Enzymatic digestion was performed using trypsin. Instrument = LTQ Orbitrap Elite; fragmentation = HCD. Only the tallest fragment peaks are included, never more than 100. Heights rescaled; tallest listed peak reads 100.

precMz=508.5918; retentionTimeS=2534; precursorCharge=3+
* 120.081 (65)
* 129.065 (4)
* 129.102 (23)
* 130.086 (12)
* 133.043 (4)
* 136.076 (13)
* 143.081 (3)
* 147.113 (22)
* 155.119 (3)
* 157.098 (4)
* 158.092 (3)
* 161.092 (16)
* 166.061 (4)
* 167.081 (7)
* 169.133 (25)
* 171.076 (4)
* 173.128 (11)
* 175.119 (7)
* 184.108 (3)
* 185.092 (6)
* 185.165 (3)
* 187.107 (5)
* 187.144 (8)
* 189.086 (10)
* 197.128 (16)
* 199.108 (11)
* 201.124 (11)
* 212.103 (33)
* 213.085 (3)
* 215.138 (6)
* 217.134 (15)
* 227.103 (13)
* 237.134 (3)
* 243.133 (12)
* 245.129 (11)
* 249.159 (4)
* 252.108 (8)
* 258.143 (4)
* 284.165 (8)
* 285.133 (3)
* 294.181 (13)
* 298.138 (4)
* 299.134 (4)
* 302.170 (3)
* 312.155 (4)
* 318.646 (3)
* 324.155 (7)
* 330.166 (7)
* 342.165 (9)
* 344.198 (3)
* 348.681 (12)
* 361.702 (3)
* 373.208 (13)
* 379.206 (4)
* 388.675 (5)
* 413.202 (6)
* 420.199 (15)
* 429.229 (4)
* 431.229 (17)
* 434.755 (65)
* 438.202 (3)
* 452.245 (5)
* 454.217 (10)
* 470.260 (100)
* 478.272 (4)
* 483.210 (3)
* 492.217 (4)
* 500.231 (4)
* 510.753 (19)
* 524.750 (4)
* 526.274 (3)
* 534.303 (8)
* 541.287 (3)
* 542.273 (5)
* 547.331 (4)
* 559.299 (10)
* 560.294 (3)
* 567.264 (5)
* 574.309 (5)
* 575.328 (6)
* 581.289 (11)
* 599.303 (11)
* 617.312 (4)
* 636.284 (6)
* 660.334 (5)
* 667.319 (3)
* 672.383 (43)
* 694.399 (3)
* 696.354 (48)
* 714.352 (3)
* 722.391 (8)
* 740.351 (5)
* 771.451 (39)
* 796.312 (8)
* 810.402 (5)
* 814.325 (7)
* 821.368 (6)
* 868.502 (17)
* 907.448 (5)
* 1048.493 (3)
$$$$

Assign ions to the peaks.
147.113 -> y1+ +K; 373.208 -> y3+ +PE; 187.107 -> y3++; 470.260 -> y4+ +P; 599.303 -> y5+ +E; 696.354 -> y6+ +P; 348.681 -> y6++; 810.402 -> y7+ +N; 907.448 -> y8+ +P; 189.086 -> b2+ +TS; 302.170 -> b3+ +L; 617.312 -> b6+ +EVS; 129.102 -> y1-H2O+; 130.086 -> y1-NH3+; 258.143 -> y2-H2O+; 452.245 -> y4-H2O+; 581.289 -> y5-H2O+; 171.076 -> b2-H2O+; 413.202 -> b4-H2O+; 161.092 -> a2+; 299.134 -> SPN internal; 312.155 -> SLE-H2O internal; 324.155 -> PEP internal; 330.166 -> SLE internal

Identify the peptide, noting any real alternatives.
TSLEVSPNPEPPEK
How sure: 0.99

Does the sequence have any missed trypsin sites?
No site was missed.

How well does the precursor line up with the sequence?
The calculated m/z comes out at 508.5911, for an error of +1.4 ppm.

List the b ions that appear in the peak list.
b2, b3 and b6.

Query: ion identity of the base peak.
The identity of the m/z 470.260 peak is y4+: the last 4 residues (PPEK), charge 1+.